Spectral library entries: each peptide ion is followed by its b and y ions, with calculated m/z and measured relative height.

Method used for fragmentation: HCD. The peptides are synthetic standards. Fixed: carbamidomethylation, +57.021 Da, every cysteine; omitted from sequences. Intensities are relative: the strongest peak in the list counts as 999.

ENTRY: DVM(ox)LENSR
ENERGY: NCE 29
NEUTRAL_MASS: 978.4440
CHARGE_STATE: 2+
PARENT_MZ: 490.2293
m/z	Relative	annotation
175.119	60	y1
215.103	320	b2
262.151	60	y2
362.138	320	b3
376.194	300	y3
383.182	280	y6 2+
432.716	30	y7 2+
505.237	619	y4
618.321	999	y5
765.356	729	y6

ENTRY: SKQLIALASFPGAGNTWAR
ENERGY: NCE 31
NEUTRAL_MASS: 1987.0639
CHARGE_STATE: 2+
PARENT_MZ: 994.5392
m/z	Relative	annotation
175.119	110	y1
216.134	150	b2
344.193	200	b3
457.277	300	b4
533.283	40	y4
570.361	160	b5
641.398	220	b6
704.347	50	y6
754.482	180	b7
775.385	40	y7
825.519	130	b8
832.406	70	y8
929.459	979	y9
1059.620	60	b10
1076.527	340	y10
1163.559	819	y11
1234.596	929	y12
1347.680	719	y13
1418.718	999	y14
1531.802	390	y15
1644.886	160	y16
1772.944	30	y17

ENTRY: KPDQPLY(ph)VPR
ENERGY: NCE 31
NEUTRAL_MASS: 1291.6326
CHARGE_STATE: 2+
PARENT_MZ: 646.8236
m/z	Relative	annotation
175.119	60	y1
226.155	290	b2
272.172	150	y2
340.192	20	b6 2+
341.182	190	b3
364.181	10	y5 2+
371.240	70	y3
412.707	80	y6 2+
469.241	120	b4
476.736	20	y7 2+
582.776	330	y9 2+
614.270	90	y4
679.377	20	b6
727.354	60	y5
824.407	999	y6
922.407	30	b7
952.465	90	y7
1021.475	70	b8
1067.492	350	y8
1118.528	10	b9
1164.545	340	y9

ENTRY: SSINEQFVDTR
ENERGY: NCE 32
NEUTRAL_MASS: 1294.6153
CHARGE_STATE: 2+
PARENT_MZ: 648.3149
m/z	Relative	annotation
175.071	130	b2
175.119	100	y1
276.167	999	y2
288.155	50	b3
391.194	270	y3
402.198	50	b4
490.262	210	y4
504.741	10	y8 2+
531.241	80	b5
561.283	20	y9 2+
637.330	460	y5
659.299	10	b6
765.389	370	y6
894.432	310	y7
905.436	20	b8
1008.474	599	y8
1121.559	50	y9

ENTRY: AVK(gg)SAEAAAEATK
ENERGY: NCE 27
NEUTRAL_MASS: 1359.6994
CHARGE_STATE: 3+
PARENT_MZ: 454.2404
m/z	Relative	annotation
147.113	130	y1
171.113	190	b2
248.160	140	y2
260.142	50	y5 2+
286.164	30	b5 2+
295.661	100	y6 2+
319.198	220	y3
331.179	70	y7 2+
350.685	70	b6 2+
386.203	80	b7 2+
413.251	60	b3
421.722	30	b8 2+
448.240	400	y4
500.283	50	b4
519.277	999	y5
571.320	150	b5
590.314	849	y6
595.804	340	y11 2+
645.338	50	y12 2+
661.352	649	y7
700.362	320	b6
771.400	230	b7
790.394	170	y8
842.437	60	b8
861.431	70	y9
948.463	70	y10

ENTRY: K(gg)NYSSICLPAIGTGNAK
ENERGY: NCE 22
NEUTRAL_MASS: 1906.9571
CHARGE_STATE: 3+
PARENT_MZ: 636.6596
m/z	Relative	annotation
147.113	20	y1
330.687	10	y7 2+
389.214	20	y4
404.203	20	b6 2+
414.732	729	y9 2+
471.274	70	y10 2+
484.219	150	b7 2+
490.262	40	y5
520.251	10	b3
540.761	100	b8 2+
547.283	280	y6
551.290	20	y11 2+
589.287	30	b9 2+
624.806	60	b10 2+
660.367	150	y7
681.348	30	b11 2+
694.315	50	b5
731.405	90	y8
807.400	130	b6
828.457	999	y9
941.541	60	y10
967.430	230	b7
1080.514	290	b8
1101.572	40	y11
1248.604	30	b10

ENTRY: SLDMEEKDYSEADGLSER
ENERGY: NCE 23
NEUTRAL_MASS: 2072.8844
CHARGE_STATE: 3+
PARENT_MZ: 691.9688
m/z	Relative	annotation
201.123	280	b2
304.162	20	y2
316.150	210	b3
338.667	30	y6 2+
374.185	40	y7 2+
391.194	240	y3
438.707	30	y8 2+
447.191	10	b4
482.223	30	y9 2+
504.278	70	y4
556.234	40	b9 2+
561.299	370	y5
576.233	40	b5
599.750	60	b10 2+
664.272	140	b11 2+
676.326	490	y6
685.315	80	y12 2+
699.790	90	b12 2+
747.363	360	y7
749.836	90	y13 2+
757.304	120	b13 2+
785.814	50	b14 2+
814.358	170	y14 2+
876.406	120	y8
879.878	250	y15 2+
937.391	999	y16 2+
948.398	80	b8
963.438	110	y9
1111.461	150	b9
1126.501	10	y10
1198.493	70	b10
1327.536	60	b11

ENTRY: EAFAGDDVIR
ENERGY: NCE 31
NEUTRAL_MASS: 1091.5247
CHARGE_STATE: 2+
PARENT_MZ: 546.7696
m/z	Relative	annotation
175.119	120	y1
201.087	220	b2
288.203	50	y2
348.155	80	b3
373.196	40	y7 2+
387.271	80	y3
446.730	60	y8 2+
502.298	150	y4
617.325	120	y5
674.347	999	y6
745.384	729	y7
892.452	310	y8
963.489	20	y9

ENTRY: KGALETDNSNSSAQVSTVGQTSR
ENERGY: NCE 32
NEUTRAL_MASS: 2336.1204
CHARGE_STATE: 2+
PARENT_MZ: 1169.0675
m/z	Relative	annotation
175.119	227	y1
257.161	93	b3
262.151	155	y2
363.199	155	y3
370.245	196	b4
491.257	144	y4
499.287	330	b5
548.279	865	y5
600.335	134	b6
647.347	237	y6
715.362	546	b7
748.395	330	y7
835.427	999	y8
934.495	412	y9
1030.480	103	b10
1062.554	330	y10
1117.512	82	b11
1133.591	299	y11
1204.544	113	b12
1220.623	268	y12
1275.581	82	b13
1307.655	237	y13
1403.640	165	b14
1421.698	216	y14
1502.708	113	b15
1508.730	216	y15
1622.773	381	y16
1737.800	175	y17
1838.848	247	y18
1967.890	144	y19

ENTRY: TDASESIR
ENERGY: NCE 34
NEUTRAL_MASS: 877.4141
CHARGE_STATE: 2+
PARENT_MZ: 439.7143
m/z	Relative	annotation
175.119	410	y1
217.082	579	b2
288.119	40	b3
288.203	40	y2
375.235	240	y3
504.278	230	y4
591.310	599	y5
662.347	999	y6
777.374	320	y7

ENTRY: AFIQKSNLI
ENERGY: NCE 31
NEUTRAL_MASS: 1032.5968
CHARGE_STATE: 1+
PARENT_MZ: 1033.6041
m/z	Relative	annotation
219.113	999	b2
332.197	819	b3
460.255	390	b4
574.356	859	y5
588.350	200	b5
675.382	609	b6
702.414	290	y6
789.425	380	b7
815.499	110	y7
902.509	639	b8

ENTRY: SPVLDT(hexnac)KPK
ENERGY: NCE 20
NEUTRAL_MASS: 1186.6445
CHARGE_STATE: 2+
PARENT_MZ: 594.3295
m/z	Relative	annotation
185.092	350	b2
244.166	120	y2
284.160	989	b3
397.245	529	b4
502.287	410	y7 2+
512.271	659	b5
550.814	350	y8 2+
676.388	599	y4
791.415	959	y5
904.499	999	y6
1003.567	300	y7

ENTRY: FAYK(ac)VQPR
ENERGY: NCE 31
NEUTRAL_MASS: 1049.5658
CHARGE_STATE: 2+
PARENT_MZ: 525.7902
m/z	Relative	annotation
175.119	50	y1
219.113	300	b2
272.172	340	y2
335.206	80	y5 2+
382.176	30	b3
400.230	320	y3
416.737	430	y6 2+
452.256	50	y7 2+
499.299	909	y4
552.282	60	b4
651.350	20	b5
669.404	639	y5
832.468	999	y6
903.505	290	y7